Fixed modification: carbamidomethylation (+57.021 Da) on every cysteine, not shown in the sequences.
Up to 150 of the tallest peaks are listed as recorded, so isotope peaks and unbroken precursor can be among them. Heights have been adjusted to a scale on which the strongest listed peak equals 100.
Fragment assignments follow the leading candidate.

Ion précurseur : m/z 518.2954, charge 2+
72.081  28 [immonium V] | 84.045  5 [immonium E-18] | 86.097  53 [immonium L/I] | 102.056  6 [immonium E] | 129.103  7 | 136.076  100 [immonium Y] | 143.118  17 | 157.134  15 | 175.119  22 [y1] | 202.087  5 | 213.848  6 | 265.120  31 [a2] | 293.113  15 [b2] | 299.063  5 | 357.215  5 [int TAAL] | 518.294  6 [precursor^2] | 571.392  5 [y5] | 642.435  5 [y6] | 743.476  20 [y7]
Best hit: YETAALIVR
Est. probability: 0.99
Molecular formula: C47H78N12O14
Cleavages seen: 4 of 8

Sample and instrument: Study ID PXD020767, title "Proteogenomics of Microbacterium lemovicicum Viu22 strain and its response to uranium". The sample was sourced from Microbacterium sp. LEw-1055. Sample details: strain: Viu22. Protease for the digest: trypsin. Recorded on Q Exactive HF.